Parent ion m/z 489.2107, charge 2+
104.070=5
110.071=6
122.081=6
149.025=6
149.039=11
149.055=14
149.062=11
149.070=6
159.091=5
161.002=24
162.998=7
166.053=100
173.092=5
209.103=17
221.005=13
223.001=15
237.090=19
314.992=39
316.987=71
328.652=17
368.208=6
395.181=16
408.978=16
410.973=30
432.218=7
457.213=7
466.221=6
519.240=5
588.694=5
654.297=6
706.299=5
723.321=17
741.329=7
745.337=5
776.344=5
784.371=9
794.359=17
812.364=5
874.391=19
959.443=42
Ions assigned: 166.053 -> y1 | 237.090 -> y2 | 395.181 -> b3 | 466.221 -> b4 | 654.297 -> b6 | 741.329 -> b7 | 812.364 -> b8 | 173.092 -> y2-CH4SO | 519.240 -> y6-CH4SO | 723.321 -> b7-H2O | 794.359 -> b8-H2O | 784.371 -> a8 | 457.213 -> p-CH4SO++ | 110.071 -> H immonium | 159.091 -> W immonium
Assignment: WAHASTSAM[+15.9949] (confidence 99%)
Molecular formula: C41H60N12O14S | Calculated monoisotopic mass: 976.4073 Da | Protein: Cathepsin Z (CTSZ, Q9UBR2) | Stretches of unproven order: W1-H3, S5-T6

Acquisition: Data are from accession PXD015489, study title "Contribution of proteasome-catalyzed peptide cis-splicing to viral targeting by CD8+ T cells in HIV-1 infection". Sample organism: Homo sapiens. Recorded for this sample: strain: CD4.221 HLA-C*03:03 transfectant; material: B cell line cells; treatment: HIV-1 NL4-3 infection; extract: HLA class I-bound peptides (W6/32 immunoprecipitation). No enzymatic digestion preceded the measurement of these peptides. Instrument | Orbitrap Fusion Lumos.